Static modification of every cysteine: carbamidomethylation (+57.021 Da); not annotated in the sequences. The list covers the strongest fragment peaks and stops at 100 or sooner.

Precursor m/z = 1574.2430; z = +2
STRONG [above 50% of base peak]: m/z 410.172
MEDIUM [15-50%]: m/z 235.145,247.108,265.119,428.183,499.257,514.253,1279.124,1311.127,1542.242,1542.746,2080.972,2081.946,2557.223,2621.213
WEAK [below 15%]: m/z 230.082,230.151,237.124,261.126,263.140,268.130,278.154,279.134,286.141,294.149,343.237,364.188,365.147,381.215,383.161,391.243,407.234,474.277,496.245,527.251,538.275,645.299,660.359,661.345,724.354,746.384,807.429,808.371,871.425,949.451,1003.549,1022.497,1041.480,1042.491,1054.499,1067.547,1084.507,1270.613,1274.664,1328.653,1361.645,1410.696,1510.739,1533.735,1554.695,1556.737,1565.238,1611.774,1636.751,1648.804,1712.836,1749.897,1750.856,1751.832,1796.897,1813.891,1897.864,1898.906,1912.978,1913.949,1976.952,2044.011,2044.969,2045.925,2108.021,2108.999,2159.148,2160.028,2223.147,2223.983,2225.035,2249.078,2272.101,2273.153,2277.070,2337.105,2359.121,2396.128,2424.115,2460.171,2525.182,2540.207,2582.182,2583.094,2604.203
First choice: YTYVPTSLDMYTTCLRDPVFWMIM[Oxidation]K
Est. probability: 60%
Could also be: YTYVPTSLDMYTTCLRDPVFWM[Oxidation]IMK, probability 35%
Same sequence; the site is what is uncertain.
Neutral mass: 3146.471 Da
Peak annotations under the best match: 230.15 y2-CH4SO, 235.15 int(YV-CO), 237.12 a2, 247.11 b2-H2O, 261.13 int(IM[Oxidation]), 263.14 int(YV), 265.12 b2, 268.13 int(PTS-H2O), 286.14 int(PTS), 294.15 y2, 343.24 y3-CH4SO, 364.19 int(TYV), 407.23 y3, 410.17 b3-H2O, 428.18 b3, 474.28 y4-CH4SO, 499.26 a4, 514.25 int(PTSLD), 527.25 b4, 538.28 y4, 660.36 y5-CH4SO, 724.35 y5, 807.43 y6-CH4SO, 871.43 y6, 1003.55 y8-CH4SO, 1022.50 b9-H2O, 1054.50 y16(2+), 1067.55 y8, 1279.12 y21-CH4SO(2+), 1311.13 y21(2+), 1542.24 precursor-CH4SO(2+), 1542.75 precursor-CH4SO(2+) M+1, 1565.24 precursor-H2O(2+), 1712.84 y13, 1749.90 y14-CH4SO, 1813.89 y14, 1976.95 y15, 2249.08 a19, 2272.10 y18-CH4SO, 2277.07 b19, 2396.13 a20, 2424.12 b20, 2460.17 y20-CH4SO, 2557.22 y21-CH4SO, 2604.20 y21-NH3, 2621.21 y21

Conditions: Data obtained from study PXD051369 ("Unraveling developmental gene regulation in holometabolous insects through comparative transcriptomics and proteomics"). Species sampled: Bombyx mori. Recorded for this sample: material: whole animal; time: pupa, day 3 post-pupation; stage: pupa. The proteins were cleaved with trypsin. Fragment spectra were generated by HCD and measured on Orbitrap Exploris 480.